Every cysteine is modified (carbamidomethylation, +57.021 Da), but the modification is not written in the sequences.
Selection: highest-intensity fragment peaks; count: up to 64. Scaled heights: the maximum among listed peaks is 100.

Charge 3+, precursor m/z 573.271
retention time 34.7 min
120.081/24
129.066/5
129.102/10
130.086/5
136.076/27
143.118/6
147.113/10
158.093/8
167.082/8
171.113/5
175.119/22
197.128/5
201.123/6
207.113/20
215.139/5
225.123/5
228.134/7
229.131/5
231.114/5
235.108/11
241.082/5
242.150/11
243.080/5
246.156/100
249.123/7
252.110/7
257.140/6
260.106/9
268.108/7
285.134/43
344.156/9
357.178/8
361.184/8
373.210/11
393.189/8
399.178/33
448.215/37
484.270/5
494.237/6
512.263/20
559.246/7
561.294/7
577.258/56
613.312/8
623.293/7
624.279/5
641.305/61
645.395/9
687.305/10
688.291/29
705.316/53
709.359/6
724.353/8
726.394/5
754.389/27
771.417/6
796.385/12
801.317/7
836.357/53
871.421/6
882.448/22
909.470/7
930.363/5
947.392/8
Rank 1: FHNLELQMQESDAR
Probability correct: 0.99
Alternative assignments: none
Calculated monoisotopic mass: 1716.7890 Da; Cleavages seen: 12 of 13; Stretches of unproven order: F1-H2
Annotation: 120.08 immonium F; 158.09 y1-NH3; 175.12 y1; 228.13 internal-NL; 229.13 y2-NH3; 242.15 internal-LQ; 246.16 y2; 252.11 internal-HN; 257.14 a2; 260.11 internal-QM; 285.13 b2; 344.16 y3-NH3; 357.18 internal-NLE; 361.18 y3; 399.18 b3; 448.22 y4; 484.27 a4; 494.24 internal-HNLE; 512.26 b4; 559.25 y5-H2O; 577.26 y5; 613.31 a5; 623.29 b5-H2O; 624.28 b5-NH3; 641.31 b5; 687.31 y6-H2O; 688.29 y6-NH3; 705.32 y6; 726.39 a6; 754.39 b6; 836.36 y7; 882.45 b7; 947.39 y8-NH3

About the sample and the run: Peptides were produced with trypsin as the protease. The spectra were recorded with HCD fragmentation.